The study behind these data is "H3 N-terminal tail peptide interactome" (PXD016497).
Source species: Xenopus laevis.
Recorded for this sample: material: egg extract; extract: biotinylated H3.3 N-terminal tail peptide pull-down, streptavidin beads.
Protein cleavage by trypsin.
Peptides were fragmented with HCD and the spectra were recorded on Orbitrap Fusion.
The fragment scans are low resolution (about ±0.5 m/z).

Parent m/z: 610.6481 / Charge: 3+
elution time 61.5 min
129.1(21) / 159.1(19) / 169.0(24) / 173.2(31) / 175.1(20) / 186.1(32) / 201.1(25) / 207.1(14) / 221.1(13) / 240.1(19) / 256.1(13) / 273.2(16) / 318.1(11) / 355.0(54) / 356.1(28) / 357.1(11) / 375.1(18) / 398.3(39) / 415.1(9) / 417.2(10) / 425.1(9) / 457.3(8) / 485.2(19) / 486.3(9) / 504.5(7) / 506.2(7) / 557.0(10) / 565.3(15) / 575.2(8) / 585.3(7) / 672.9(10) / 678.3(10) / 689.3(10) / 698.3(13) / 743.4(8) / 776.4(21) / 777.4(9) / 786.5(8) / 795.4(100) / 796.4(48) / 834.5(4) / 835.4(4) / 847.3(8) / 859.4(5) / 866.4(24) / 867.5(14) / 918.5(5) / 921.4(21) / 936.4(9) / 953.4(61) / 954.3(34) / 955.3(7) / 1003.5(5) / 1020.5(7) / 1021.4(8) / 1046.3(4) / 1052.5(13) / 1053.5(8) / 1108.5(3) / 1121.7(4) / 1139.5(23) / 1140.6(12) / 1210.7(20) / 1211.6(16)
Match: ANSFTVASVSAPSWLHR, probability 99%
Mods: none; Formula: C82H124N24O24; Theoretical neutral mass: 1828.9220 Da; Error: +0.2 ppm; Intensity explained: 53%; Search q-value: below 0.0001; Source protein: Vigilin (hdlbp.S, A0A1L8G4G8); Observed mass: 1828.922 Da
Identified fragments: 175.1 [y1 +R] | 425.1 [y3 +LH] | 698.3 [y5 +SW] | 795.4 [y6 +P] | 398.3 [y6++] | 866.4 [y7 +A] | 953.4 [y8 +S] | 1052.5 [y9 +V] | 1139.5 [y10 +S] | 1210.7 [y11 +A] | 186.1 [b2 +AN] | 273.2 [b3 +S] | 1121.7 [y10-H2O] | 169.0 [b2-NH3] | 256.1 [b3-NH3] | 859.4 [b9-H2O] | 936.4 [y8-NH3 or a10] | 159.1 [immonium W] | 796.4 [y6 isotope] | 867.5 [y7 isotope] | 954.3 [y8 isotope] | 1053.5 [y9 isotope] | 1140.6 [y10 isotope] | 1211.6 [y11 isotope]